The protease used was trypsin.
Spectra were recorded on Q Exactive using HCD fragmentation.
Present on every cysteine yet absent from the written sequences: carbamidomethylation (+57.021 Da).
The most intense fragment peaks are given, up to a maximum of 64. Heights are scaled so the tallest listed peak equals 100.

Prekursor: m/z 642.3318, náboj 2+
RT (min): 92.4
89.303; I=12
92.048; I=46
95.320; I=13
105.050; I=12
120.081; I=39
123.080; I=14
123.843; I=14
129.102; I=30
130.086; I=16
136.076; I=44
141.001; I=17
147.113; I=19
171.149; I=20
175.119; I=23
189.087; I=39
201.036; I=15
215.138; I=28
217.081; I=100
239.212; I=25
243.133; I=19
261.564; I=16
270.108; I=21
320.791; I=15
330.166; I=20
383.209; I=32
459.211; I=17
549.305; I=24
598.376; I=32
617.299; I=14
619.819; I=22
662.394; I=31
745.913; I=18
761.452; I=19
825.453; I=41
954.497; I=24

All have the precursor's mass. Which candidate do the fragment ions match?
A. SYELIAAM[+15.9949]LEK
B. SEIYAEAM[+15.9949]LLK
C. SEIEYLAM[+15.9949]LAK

Answer: C
The b and y ion matches total 1 for A, 4 for B and 8 for C.

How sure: very high
Identified fragments: 129.10 y1-H2O+; 130.09 y1-NH3+; 136.08 Y immonium; 147.11 y1+; 189.09 a2+; 215.14 int EI-CO; 217.08 b2+; 243.13 int EI; 330.17 b3+; 459.21 b4+; 549.31 y5+; 662.39 y6+; 761.45 y7-CH4SO+; 825.45 y7+; 954.50 y8+